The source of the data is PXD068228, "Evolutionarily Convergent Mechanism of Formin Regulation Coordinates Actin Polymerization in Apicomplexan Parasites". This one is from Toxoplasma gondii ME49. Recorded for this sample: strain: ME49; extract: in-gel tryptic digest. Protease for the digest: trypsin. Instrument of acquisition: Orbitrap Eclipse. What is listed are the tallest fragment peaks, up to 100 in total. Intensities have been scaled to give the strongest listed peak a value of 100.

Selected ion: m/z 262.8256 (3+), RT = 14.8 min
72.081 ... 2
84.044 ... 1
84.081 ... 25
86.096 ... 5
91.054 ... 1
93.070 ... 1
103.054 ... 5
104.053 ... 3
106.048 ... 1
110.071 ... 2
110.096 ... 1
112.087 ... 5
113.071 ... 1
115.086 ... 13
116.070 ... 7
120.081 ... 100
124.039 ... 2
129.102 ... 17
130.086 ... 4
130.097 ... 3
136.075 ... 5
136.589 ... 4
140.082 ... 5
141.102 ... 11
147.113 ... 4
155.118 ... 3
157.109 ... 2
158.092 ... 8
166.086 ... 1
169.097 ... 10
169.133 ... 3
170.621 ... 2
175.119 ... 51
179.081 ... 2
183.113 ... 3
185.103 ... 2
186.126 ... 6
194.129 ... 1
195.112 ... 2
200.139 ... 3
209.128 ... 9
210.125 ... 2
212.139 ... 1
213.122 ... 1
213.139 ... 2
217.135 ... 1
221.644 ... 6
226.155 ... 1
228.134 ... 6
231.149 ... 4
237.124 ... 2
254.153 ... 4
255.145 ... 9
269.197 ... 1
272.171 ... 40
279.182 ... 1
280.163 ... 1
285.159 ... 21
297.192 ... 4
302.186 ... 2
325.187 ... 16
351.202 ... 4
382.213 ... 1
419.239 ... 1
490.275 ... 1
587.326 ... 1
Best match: AKPAFPR (confidence 0.98)
Mods: none; Calculated monoisotopic mass: 785.4548 Da; Matched intensity: 61%; Bonds covered: 5 of 6; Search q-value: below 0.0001; From protein: Uncharacterized protein (TGME49_217680, S8EUV4); Position in protein: 233-239; Species: Toxoplasma gondii
Peak assignments:
imm. K-17: 84.081
imm. R-17: 112.087
imm. F: 120.081
y2^2+: 136.589
internal-PA-28: 141.102
y1-18: 157.109
y1-17: 158.092
internal-PA: 169.097
y1: 175.119
b2-17: 183.113
b2: 200.139
y3^2+: 210.125
internal-KP: 226.155
y2-17: 255.145
a3: 269.197
y2: 272.171
b3-18: 279.182
b3-17: 280.163
b3: 297.192
b4-17: 351.202
y3: 419.239
y4: 490.275
y5: 587.326